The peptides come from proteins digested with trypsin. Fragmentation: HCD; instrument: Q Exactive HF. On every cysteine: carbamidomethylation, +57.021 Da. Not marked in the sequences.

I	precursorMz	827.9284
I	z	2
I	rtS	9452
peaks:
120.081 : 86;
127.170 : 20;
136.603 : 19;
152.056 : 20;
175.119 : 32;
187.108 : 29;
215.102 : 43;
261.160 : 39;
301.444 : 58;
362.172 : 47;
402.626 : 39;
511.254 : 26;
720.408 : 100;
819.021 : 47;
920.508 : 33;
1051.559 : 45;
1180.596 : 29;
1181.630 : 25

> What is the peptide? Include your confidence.
DVFLEMSIPYSVVR, very strong

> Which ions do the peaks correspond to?
175.119 → y1
720.408 → y6
920.508 → y8
1051.559 → y9
1180.596 → y10
215.102 → b2
362.172 → b3
187.108 → a2
261.160 → FL internal
120.081 → imm(F)

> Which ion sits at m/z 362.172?
That peak, m/z 362.172, is b3: the first 3 residues (DVF), charge 1+.